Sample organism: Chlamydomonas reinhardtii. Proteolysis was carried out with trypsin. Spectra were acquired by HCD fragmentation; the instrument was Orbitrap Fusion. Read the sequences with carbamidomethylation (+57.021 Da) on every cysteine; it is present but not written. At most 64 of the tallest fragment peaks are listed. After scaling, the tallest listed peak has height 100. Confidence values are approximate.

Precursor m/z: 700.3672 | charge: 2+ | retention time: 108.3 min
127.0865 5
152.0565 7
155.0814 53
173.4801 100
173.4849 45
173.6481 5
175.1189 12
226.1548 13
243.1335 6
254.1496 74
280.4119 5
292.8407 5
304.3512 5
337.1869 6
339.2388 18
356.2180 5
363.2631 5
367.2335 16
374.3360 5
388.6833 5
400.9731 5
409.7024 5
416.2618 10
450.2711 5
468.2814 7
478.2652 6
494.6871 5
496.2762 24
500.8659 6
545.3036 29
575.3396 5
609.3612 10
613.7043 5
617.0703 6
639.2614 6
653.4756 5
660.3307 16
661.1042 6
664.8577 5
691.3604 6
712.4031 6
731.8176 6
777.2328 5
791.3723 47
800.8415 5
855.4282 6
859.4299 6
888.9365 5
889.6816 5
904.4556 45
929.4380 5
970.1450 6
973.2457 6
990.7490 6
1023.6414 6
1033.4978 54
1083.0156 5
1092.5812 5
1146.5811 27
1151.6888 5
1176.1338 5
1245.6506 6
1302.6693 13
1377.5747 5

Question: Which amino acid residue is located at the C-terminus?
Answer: R, that is, arginine.

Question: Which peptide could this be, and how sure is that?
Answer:
#1 PGVLELMDEGLAR (0.99)

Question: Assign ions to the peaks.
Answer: {"y1": 175.1189, "y4": 416.2618, "y5": 545.3036, "y6": 660.3307, "y7": 791.3723, "y8": 904.4556, "y9": 1033.4978, "y10": 1146.5811, "y11": 1245.6506, "y12": 1302.6693, "b2": 155.0814, "b3": 254.1496, "b4": 367.2335, "b5": 496.2762, "b6": 609.3612, "b8": 855.4282, "b5-H2O": 478.2652, "a2": 127.0865, "a3": 226.1548, "a4": 339.2388, "a5": 468.2814, "precursor-H2O++": 691.3604, "int(LE)": 243.1335, "int(LEL)": 356.2180}

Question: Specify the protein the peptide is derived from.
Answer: Uncharacterized protein (CHLRE_14g623000v5, A0A2K3CY49), residues 169 to 181.

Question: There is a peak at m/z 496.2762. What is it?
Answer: mz=496.2762; ion=b5; description=the first 5 residues (PGVLE), charge 1+

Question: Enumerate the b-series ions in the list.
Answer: b2, b3, b4, b5, b6 and b8.